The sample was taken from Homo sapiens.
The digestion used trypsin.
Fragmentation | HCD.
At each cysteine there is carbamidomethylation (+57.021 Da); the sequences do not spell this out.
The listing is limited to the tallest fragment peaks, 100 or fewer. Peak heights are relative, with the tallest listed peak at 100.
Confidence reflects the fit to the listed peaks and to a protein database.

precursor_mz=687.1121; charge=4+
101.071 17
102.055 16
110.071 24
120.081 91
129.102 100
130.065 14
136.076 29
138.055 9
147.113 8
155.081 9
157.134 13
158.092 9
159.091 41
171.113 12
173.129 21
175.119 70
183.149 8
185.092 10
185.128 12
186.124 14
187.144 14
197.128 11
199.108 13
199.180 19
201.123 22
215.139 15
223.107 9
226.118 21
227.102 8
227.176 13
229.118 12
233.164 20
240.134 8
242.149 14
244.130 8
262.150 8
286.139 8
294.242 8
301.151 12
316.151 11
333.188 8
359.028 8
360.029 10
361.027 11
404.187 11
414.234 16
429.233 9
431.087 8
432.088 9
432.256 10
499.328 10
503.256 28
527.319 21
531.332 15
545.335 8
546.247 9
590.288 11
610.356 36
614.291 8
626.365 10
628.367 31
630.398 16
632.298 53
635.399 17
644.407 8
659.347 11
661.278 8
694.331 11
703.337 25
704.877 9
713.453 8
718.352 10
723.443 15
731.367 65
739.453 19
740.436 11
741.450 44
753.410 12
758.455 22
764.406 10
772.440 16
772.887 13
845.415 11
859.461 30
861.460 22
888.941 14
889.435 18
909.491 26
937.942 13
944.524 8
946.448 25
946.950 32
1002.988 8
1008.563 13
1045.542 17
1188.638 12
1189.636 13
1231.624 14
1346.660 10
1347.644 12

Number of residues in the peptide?
A total of 23 residues.

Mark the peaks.
Imm-E (102.06), y1-NH3 (158.09), Imm-W (159.09), y1 (175.12), b2 (186.12), b4-NH3++ (199.11), internal GDI (286.14), b3 (301.15), internal LN[+0.9840]S (316.15), y3 (404.19), b4 (414.23), internal LLN[+0.9840]S (429.23), y4 (503.26), b5 (527.32), b6-H2O (610.36), y5-H2O (614.29), b6 (628.37), y5 (632.30), a7 (713.45), b7-H2O (723.44), y6 (731.37), b7 (741.45), y13++ (845.42), y7 (859.46), y14++ (888.94), y14++ 13C (889.44), y15-NH3++ (937.94), y15++ (946.45), y15++ 13C (946.95), y16++ (1002.99), y8 (1045.54), y9 (1231.62), y10 (1346.66)

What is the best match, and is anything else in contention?
KGDILTLLN[+0.9840]STNKDWWKVEVNDR
Reliability: 0.90
Other possibilities: KGDILTLLNSTN[+0.9840]KDWWKVEVNDR - 0.05
The peaks do not settle the modification site.